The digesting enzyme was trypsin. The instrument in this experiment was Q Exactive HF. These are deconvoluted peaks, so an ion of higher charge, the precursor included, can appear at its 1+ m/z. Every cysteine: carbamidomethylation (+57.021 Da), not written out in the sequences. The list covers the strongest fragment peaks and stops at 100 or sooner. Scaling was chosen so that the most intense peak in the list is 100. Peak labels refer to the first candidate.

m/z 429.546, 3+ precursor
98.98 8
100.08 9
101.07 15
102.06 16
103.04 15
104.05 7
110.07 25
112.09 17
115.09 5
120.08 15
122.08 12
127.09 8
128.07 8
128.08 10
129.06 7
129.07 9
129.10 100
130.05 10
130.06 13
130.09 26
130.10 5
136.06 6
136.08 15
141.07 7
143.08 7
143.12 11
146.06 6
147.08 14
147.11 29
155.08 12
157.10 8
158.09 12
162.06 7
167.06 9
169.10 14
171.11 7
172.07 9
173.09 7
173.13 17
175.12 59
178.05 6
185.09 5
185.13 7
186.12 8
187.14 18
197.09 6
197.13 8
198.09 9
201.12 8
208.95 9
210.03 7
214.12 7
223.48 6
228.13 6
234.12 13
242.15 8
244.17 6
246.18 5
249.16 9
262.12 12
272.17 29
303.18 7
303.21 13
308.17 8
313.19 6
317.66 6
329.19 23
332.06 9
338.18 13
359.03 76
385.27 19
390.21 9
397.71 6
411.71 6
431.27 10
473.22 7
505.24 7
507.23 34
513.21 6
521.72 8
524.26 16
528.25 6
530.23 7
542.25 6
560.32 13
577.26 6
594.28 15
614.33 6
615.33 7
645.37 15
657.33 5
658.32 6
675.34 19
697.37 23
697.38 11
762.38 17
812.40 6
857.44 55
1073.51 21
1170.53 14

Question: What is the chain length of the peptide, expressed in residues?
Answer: The peptide is 11 residues long.

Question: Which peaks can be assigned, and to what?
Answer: 102.06: immonium E, 110.07: immonium H, 112.09: immonium R-NH3, 120.08: immonium F, 129.10: y1-H2O, 130.09: y1-NH3, 147.11: y1, 186.12: a2, 197.09: b2-NH3, 214.12: b2, 303.21: y2, 431.27: y4, 528.25: y9-H2O^2, 560.32: y5, 594.28: y10^2, 697.37: y6, 812.40: y7, 1073.51: y9, 1170.53: y10-NH3

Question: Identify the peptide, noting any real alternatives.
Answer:
1) VNFNDHEAGRK - high, 99%

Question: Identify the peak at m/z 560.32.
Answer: The ion y5 accounts for m/z 560.32: the last 5 residues (EAGRK), charge 1+.

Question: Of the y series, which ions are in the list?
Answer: y1, y2, y4, y5, y6, y7, y9 and y10.